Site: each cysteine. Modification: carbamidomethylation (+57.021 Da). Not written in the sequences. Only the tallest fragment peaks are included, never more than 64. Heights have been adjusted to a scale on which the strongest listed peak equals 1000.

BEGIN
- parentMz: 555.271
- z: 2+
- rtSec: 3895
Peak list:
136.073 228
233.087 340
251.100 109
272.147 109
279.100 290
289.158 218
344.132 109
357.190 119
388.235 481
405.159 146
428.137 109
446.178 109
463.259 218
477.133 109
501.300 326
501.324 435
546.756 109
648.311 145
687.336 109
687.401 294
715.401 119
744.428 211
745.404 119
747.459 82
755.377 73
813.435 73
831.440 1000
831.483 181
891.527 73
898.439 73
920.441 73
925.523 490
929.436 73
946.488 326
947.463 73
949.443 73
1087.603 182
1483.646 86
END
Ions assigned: 289.158 = y_2 +NR, 388.235 = y_3 +V, 501.324 = y_4 +I, 687.401 = y_5 +W, 744.428 = y_6 +G, 831.440 = y_7 +S, 946.488 = y_8 +D, 279.100 = b_2 +YD, 813.435 = y_7-H2O, 929.436 = y_8-NH3, 251.100 = a_2, 546.756 = parent-NH3^2+, 136.073 = imm. Y
Putative peptide: YDSGWIVNR
How sure: confident
Modifications: none | Formula: C50H72N14O15 | Monoisotopic mass: 1108.5302 Da | From protein: Receptor Mediated Endocytosis family member (D915_004572, A0A2H1CDS8) | Residues: 433-441 | Order taken from the database: N8-R9

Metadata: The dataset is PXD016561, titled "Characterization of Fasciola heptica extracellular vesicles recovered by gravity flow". The biological source of the sample is Fasciola hepatica. The study characterises the protein cargo of extracellular vesicles released in vitro by adult Fasciola hepatica and isolated by a gravity flow dialysis method, comparing it with vesicles from differential centrifugation, and tests their immunomodulatory effects on murine dendritic cells. The deposited data are a shotgun proteomics identification of the gravity-flow vesicles. Experimental condition: material: extracellular vesicles from excretory-secretory products; time: adult stage, 5 h culture; extract: gravity flow dialysis isolation. The peptides come from proteins digested with trypsin.